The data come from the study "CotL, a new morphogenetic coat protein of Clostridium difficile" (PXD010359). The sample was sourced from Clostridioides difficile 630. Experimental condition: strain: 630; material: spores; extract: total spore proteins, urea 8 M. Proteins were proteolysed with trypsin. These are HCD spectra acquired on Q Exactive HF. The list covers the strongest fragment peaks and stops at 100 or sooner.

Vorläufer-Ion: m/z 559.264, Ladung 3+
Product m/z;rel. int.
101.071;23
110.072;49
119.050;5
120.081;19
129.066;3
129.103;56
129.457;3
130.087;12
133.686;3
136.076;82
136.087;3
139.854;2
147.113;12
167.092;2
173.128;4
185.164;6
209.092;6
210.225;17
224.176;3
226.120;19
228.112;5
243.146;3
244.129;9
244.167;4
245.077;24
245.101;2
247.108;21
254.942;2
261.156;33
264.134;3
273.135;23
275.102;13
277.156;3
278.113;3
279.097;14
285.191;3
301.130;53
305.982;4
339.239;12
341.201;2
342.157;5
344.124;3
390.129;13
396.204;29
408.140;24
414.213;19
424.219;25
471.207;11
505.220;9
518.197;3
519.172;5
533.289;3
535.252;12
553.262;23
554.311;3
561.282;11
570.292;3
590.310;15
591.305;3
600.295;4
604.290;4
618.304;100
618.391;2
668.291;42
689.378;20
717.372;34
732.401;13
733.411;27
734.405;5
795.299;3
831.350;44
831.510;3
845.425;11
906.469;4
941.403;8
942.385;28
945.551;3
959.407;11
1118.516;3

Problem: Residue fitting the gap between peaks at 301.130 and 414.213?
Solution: Difference 113.083, in line with leucine or isoleucine (L/I) (residue mass 113.084).

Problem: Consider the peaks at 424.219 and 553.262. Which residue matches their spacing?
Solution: Gap of 129.043 observed, consistent with residue mass 129.043 for glutamate (E).

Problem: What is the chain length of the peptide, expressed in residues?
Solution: 13 residues.

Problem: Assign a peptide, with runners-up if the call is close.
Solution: HYLFGVQYDEYNK
Confidence: confident

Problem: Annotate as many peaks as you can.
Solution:
mz,ion
101.071,Imm-Q
110.072,Imm-H
120.081,Imm-F
129.103,y_1-H2O+
130.087,y_1-NH3+
136.076,Imm-Y
147.113,y_1+
243.146,y_2-H2O+
244.129,y_2-NH3+
245.077,DE internal
261.156,y_2+
273.135,a_2+
277.156,YL internal
278.113,YN internal
279.097,YD internal
301.130,b_2+
390.129,YDE-H2O internal
396.204,b_3-H2O+
408.140,YDE internal
414.213,b_3+
424.219,y_3+
471.207,y_7-H2O++
533.289,a_4+
535.252,y_4-H2O+
553.262,y_4+
561.282,b_4+
590.310,a_5+
600.295,b_5-H2O+
618.304,b_5+
668.291,y_5+
689.378,a_6+
717.372,b_6+
831.350,y_6+
845.425,b_7+
941.403,y_7-H2O+
942.385,y_7-NH3+
959.407,y_7+

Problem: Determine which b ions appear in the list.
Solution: b2, b3, b4, b5, b6 and b7.